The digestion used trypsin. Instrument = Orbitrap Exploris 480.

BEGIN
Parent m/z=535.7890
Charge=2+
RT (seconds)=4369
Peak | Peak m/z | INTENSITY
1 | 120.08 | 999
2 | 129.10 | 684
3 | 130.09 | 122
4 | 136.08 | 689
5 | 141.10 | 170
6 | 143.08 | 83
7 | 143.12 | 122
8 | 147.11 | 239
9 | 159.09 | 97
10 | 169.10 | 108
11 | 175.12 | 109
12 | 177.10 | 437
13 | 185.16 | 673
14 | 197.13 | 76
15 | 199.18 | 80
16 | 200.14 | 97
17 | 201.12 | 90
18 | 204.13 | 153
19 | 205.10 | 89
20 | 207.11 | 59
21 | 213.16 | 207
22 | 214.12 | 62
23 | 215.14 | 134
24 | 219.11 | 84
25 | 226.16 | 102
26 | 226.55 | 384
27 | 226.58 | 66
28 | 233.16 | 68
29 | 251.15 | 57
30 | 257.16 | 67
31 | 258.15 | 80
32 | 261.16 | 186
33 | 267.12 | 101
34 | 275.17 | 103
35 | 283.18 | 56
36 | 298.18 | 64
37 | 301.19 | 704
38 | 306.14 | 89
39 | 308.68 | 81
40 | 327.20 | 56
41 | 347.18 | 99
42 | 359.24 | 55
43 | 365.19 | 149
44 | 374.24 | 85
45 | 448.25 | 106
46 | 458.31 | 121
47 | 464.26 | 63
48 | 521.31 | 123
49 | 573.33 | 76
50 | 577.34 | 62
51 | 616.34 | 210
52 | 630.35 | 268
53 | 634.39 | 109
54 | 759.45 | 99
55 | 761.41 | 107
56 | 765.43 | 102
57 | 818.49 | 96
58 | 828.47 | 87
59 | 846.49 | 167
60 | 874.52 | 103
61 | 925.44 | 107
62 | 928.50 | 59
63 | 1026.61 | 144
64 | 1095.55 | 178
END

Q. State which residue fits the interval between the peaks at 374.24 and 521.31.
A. Observed 147.07, residue mass 147.07, matched to phenylalanine (F).

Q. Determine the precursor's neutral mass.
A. The neutral mass is 1069.563 Da, from (m/z − 1.00728) × 2.

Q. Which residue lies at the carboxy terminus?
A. Lysine [K].

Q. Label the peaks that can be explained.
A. y1 = 147.11 | y2 = 261.16 | y3 = 374.24 | y4 = 521.31 | y5 = 634.39 | y6 = 765.43 | y7 = 928.50 | b2 = 143.08 | b3 = 306.14 | y1-H2O = 129.10 | y1-NH3 = 130.09 | imm F = 120.08 | imm Y = 136.08

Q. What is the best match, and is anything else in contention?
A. AAYMIFLNK, 0.99
Apparently also in the isolation window: IVNIHPSLLPAFPGK, charge 3, m/z 534.98; its peaks: y2 = 204.13 | b2 = 213.16 | y3 = 301.19 | b3 = 327.20 | y4 = 448.25 | b5 = 577.34 | y6 = 616.34 | b8 = 874.52